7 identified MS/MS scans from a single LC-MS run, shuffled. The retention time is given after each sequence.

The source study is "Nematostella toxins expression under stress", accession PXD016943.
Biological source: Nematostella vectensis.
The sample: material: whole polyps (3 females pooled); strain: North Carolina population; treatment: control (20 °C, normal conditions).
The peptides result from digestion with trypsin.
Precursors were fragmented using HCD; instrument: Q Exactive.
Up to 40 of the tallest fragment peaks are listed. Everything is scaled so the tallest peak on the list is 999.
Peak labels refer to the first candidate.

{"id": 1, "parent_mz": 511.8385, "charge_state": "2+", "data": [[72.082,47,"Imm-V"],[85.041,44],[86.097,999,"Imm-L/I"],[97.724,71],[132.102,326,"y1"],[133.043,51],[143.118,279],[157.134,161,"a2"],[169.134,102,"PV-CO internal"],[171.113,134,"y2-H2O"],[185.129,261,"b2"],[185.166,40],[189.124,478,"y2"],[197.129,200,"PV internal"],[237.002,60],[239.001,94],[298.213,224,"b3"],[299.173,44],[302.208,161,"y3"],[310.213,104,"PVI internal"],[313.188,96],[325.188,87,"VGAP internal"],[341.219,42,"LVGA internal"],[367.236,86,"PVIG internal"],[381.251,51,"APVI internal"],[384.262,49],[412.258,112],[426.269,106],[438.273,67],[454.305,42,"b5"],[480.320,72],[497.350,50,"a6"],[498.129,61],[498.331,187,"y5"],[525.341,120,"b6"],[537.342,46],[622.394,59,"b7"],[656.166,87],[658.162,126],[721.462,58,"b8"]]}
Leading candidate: ALLVGAPVIGL (confidence 0.99)
Eluted at 137.5 min

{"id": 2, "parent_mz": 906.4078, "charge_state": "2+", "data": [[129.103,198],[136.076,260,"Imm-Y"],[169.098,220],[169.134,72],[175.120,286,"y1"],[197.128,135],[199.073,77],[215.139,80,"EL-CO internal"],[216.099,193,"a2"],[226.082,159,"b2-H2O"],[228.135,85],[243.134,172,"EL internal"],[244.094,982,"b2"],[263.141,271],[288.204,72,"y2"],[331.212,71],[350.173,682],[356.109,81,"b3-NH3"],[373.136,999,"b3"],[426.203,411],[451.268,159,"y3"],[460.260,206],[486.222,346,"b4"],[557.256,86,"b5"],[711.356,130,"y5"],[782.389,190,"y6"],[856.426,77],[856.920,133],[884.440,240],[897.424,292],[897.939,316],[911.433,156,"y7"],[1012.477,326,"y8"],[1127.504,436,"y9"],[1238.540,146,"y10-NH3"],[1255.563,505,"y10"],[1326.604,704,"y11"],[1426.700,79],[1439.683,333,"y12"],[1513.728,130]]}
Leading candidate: NEELAQDTEAMEYLR (confidence 0.90)
Eluted at 98.4 min

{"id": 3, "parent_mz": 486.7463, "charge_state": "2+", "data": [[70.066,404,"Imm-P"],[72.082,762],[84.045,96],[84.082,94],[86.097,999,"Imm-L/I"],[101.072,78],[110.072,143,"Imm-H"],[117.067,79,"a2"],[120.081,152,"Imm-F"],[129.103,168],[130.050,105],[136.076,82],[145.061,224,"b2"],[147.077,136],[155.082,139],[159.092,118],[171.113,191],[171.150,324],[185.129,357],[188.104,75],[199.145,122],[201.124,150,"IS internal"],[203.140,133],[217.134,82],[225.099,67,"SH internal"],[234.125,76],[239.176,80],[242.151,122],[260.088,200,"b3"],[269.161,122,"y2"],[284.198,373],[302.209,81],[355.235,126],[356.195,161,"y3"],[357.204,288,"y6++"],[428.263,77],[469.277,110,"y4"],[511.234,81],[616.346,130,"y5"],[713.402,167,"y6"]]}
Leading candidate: SGDPFISHL (confidence 0.99)
Eluted at 85.8 min

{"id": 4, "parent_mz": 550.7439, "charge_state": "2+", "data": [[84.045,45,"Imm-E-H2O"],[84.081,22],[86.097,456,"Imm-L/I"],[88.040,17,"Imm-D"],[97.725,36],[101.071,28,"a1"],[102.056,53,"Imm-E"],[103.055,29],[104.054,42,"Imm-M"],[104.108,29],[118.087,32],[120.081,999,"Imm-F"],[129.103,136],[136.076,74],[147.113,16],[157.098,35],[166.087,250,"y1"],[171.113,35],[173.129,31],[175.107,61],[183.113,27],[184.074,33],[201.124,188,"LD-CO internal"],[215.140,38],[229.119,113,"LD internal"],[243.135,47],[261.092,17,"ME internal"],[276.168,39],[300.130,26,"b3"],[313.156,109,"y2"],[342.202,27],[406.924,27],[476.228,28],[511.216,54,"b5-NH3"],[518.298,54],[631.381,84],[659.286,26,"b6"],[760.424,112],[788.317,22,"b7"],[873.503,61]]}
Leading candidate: QGNLDMEFF (confidence 0.95)
Eluted at 127.1 min

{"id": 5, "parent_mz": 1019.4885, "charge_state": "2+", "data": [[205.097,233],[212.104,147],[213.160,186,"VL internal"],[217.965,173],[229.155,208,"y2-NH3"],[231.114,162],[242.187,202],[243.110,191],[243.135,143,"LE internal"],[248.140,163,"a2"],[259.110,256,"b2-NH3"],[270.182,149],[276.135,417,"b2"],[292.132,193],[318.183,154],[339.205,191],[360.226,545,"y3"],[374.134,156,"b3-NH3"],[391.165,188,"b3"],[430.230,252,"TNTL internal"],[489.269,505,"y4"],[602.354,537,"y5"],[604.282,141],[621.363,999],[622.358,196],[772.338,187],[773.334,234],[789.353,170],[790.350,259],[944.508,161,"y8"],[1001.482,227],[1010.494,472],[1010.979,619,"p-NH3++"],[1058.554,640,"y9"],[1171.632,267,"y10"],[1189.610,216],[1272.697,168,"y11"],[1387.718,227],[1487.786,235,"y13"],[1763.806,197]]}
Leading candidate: QFDC(+57.02)TNTLNDQVLENVK (confidence 0.99)
Eluted at 95.2 min

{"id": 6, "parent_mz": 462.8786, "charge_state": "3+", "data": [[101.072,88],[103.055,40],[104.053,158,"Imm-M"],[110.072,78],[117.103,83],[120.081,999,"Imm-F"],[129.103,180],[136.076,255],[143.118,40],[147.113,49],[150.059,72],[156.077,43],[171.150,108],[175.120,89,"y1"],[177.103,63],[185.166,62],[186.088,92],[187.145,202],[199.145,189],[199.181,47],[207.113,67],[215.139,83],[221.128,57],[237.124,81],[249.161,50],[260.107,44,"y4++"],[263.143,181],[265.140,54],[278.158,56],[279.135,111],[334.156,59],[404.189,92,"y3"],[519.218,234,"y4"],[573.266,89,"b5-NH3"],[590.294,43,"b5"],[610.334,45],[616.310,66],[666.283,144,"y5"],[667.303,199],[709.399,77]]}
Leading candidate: KEAFNMFDNDR (confidence 0.99)
Eluted at 66.3 min

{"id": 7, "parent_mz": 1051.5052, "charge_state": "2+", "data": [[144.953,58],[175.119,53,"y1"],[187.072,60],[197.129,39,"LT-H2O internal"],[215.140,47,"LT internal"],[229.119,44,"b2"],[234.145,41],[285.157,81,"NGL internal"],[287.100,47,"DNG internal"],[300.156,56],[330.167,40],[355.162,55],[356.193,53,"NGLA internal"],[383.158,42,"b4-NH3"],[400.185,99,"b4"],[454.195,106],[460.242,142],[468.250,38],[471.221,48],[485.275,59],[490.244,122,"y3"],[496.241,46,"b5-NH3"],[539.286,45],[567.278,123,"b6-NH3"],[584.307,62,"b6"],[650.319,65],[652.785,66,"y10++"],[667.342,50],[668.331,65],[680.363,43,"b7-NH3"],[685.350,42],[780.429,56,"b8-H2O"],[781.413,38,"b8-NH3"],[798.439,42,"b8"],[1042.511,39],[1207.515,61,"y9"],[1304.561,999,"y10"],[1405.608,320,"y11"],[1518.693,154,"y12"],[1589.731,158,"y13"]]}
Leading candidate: LDNGLALTPPMGWMDWER (confidence 0.99)
Eluted at 140.9 min